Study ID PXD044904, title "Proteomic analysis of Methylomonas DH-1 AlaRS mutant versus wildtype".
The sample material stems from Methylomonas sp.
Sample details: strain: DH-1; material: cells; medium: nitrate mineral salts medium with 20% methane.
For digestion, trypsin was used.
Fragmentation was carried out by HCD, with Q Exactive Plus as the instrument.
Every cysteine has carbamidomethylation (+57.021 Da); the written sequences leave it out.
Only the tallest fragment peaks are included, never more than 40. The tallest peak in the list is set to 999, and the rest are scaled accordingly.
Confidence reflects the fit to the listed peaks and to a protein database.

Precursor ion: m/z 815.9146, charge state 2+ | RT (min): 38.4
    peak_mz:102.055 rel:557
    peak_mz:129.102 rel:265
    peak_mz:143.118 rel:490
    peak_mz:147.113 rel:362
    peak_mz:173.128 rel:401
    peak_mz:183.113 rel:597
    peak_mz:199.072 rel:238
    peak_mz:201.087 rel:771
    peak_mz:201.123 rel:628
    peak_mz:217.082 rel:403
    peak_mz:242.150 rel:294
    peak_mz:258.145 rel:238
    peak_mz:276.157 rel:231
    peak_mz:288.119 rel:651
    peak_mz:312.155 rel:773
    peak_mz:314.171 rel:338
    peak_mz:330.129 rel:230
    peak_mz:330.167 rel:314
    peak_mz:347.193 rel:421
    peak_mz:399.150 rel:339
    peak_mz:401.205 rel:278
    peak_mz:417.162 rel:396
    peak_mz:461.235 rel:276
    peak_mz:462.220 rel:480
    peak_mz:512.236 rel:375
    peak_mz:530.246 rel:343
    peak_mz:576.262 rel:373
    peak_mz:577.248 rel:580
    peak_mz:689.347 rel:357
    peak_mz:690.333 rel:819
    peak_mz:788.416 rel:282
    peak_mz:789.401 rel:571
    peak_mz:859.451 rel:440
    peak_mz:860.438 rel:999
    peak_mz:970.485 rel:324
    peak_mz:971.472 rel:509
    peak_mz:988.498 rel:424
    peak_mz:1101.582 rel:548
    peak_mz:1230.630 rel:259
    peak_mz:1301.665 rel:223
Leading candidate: LSEAELQAVIDN(deam)AEK 0.98
Modified residues: deamidation on N12 | Precursor error: +3.0 ppm | Matched intensity: 85% | Cleavages seen: 13 of 14 | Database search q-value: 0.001 | Observed mass: 1629.815 Da
Ions assigned: 102.055 imm. E | 129.102 y(1)-H2O | 147.113 y(1) | 173.128 a(2) | 183.113 b(2)-H2O | 199.072 int. SE-H2O | 201.087 int. EA | 201.123 b(2) | 217.082 int. SE | 242.150 int. LQ | 258.145 y(2)-H2O | 276.157 y(2) | 288.119 int. SEA | 312.155 b(3)-H2O | 314.171 int. AEL | 330.129 int. EAE | 330.167 b(3) | 347.193 y(3) | 401.205 b(4) | 417.162 int. SEAE | 462.220 y(4) | 512.236 b(5)-H2O | 530.246 b(5) | 577.248 y(5) | 690.333 y(6) | 789.401 y(7) | 860.438 y(8) | 970.485 y(9)-H2O | 971.472 y(9)-NH3 | 988.498 y(9) | 1101.582 y(10) | 1230.630 y(11) | 1301.665 y(12)